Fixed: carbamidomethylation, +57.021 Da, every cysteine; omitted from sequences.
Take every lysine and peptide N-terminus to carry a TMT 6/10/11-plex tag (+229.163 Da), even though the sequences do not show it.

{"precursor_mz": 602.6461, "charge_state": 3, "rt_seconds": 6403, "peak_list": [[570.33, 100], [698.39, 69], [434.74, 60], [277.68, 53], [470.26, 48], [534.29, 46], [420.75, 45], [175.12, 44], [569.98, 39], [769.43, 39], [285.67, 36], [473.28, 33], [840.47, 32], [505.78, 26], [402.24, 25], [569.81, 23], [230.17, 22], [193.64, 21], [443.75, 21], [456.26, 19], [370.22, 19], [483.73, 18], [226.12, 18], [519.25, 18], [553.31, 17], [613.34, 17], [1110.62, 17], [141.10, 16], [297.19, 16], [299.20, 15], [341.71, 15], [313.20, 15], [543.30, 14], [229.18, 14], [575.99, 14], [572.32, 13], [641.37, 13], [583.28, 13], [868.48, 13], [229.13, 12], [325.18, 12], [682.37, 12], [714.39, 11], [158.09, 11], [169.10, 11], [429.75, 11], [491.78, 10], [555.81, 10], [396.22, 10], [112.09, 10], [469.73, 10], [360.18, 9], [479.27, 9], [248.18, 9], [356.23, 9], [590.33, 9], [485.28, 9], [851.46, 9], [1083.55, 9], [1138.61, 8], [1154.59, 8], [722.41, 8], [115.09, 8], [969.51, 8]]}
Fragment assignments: y1 +R at 175.12, y4 +GVA at 402.24, y5 +A at 473.28, y6 +P at 570.33, y6++ at 285.67, y7 +A at 641.37, y8 +G at 698.39, y9 +A at 769.43, y10 +A at 840.47, y11 +E at 969.51, y13 +GG at 1083.55, y14 +A at 1154.59, b1++ +R at 193.64, b7++ at 483.73, b8++ +A at 519.25, b10++ +AG at 583.28, y1-NH3 at 158.09, y2-NH3 at 229.13, y6-NH3 at 553.31, b3-H3PO4++ at 277.68, b4-H3PO4++ at 313.20, b5-H3PO4++ at 341.71, b6-H3PO4++ at 370.22, b7-H3PO4 at 868.48, b7-H3PO4++ at 434.74, b8-H3PO4++ at 470.26, b9-H3PO4++ at 505.78, b10-H3PO4++ at 534.29, b11-H3PO4 at 1138.61, b11-H3PO4++ at 569.81, b14-H3PO4++ at 682.37, precursor-H3PO4+++ at 569.98, internal AP-CO at 141.10, internal AP at 169.10, internal GAP at 226.12, internal PAGV at 325.18, internal PAGVA at 396.22, R-NH3 immonium at 112.09, cleaved tag at 230.17
Best hit: RVS[+79.9663]AGGEAAGAPAGVAR
Estimated confidence: almost certain, 99%
Modified residues: phosphorylation on S3
Molecular formula: C69[13C]4H126N24[15N]O26P
Calculated monoisotopic mass: 1804.9148 Da
Bond coverage: 12 of 16
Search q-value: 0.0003
Source protein: SAM domain-containing protein (CHLRE_02g111850v5, A0A2K3E336)
Protein positions: 1205-1221
Precursor neutral mass: 1804.916 Da
Order not fixed by the main ion series: V2-S3, G14-A16

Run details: Sample from Chlamydomonas reinhardtii. Conditions of this sample: method: TMT 6-plex, Q Exactive Plus. The digestion used trypsin. Fragmented by HCD.